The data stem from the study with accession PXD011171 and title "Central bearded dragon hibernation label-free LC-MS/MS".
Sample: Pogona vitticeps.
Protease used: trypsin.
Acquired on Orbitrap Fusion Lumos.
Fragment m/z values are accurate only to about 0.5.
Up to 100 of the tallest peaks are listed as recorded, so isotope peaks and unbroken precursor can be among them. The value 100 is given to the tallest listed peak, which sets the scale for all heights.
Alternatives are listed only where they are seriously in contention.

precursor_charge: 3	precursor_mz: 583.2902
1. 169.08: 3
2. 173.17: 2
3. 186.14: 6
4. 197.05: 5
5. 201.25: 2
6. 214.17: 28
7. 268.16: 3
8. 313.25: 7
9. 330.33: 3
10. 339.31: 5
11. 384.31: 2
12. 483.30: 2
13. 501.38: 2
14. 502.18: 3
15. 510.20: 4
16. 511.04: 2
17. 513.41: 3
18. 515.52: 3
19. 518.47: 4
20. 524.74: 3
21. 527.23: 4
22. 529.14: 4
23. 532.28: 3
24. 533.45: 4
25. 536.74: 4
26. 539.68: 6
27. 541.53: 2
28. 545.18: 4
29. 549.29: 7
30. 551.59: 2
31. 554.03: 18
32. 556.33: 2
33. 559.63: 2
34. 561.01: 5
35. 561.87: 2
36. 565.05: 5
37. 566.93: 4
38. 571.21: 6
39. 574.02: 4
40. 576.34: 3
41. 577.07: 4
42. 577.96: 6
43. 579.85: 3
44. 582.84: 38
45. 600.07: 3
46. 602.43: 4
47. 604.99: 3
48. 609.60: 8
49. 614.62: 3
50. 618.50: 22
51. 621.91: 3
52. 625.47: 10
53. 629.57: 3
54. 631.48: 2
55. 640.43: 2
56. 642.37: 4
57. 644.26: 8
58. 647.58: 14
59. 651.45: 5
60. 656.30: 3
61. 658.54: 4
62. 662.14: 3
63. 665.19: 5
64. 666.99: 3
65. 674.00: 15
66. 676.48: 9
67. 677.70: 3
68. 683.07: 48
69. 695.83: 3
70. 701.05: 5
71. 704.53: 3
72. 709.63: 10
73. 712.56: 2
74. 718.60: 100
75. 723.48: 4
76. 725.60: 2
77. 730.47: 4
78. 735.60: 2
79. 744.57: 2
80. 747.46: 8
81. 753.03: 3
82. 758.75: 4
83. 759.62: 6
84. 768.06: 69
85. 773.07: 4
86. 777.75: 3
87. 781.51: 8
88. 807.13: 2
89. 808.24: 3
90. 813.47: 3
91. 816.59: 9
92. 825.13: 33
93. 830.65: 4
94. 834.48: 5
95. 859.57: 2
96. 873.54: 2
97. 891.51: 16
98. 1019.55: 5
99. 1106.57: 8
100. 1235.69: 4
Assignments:
| m/z | ion |
|---|---|
| 532.28 | y4 |
| 676.48 | y6 |
| 747.46 | y7 |
| 834.48 | y8 |
| 891.51 | y9 |
| 1019.55 | y10 |
| 1106.57 | y11 |
| 554.03 | y11^2+ |
| 1235.69 | y12 |
| 618.50 | y12^2+ |
| 683.07 | y13^2+ |
| 718.60 | y14^2+ |
| 768.06 | y15^2+ |
| 825.13 | y16^2+ |
| 214.17 | b2 |
| 313.25 | b3 |
| 384.31 | b4 |
| 513.41 | b5 |
| 642.37 | b6 |
| 730.47 | y7-NH3 |
| 674.00 | y13-H2O^2+ |
| 709.63 | y14-H2O^2+ |
| 625.47 | b6-NH3 |
| 186.14 | a2 |
What it could be: {"VNVAEESQGSAGSQRTK": 0.99}
PTMs: none | Chemical formula: C69H118N24O29 | Calculated monoisotopic mass: 1746.8497 Da | Bonds covered: 12 of 16 | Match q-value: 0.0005 | Protein: Beta-adducin isoform X1 (ADD2, A0ABM5EP43) | Location: 442-458 | Observed mass: 1746.849 Da | Order taken from the database: G12-S13, Q14-K17